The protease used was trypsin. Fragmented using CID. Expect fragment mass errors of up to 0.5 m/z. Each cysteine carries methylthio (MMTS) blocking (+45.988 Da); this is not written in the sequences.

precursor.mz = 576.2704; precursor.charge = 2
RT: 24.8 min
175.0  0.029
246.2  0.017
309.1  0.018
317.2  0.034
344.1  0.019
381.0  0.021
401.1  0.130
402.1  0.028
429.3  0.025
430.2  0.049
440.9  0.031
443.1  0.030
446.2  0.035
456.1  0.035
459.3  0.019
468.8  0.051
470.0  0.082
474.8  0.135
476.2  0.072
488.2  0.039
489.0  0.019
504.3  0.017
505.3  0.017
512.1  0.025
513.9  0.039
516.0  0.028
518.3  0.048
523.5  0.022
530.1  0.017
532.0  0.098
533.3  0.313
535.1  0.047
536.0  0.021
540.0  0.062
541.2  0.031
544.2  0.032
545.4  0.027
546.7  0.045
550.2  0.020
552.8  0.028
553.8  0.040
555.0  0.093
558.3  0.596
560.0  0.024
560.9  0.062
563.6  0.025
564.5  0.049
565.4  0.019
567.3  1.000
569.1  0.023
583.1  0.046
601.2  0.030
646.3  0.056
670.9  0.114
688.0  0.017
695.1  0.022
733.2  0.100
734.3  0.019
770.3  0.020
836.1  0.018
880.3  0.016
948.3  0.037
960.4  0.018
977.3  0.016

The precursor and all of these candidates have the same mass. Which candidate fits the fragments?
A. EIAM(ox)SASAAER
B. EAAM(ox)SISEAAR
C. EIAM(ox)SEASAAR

Choice B, EAAM(ox)SISEAAR.

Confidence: confident, 99%
Peak identities:
mz,ion
175.0,y1+ +R
317.2,y3+ +AA
446.2,y4+ +E
533.3,y5+ +S
646.3,y6+ +I
733.2,y7+ +S
476.2,y9++ +AM(ox)
401.1,b4-H2O+
488.2,b5-H2O+
601.2,b6-H2O+
567.3,parent-H2O++
402.1,b4-H2O+ M+1
734.3,y7+ M+1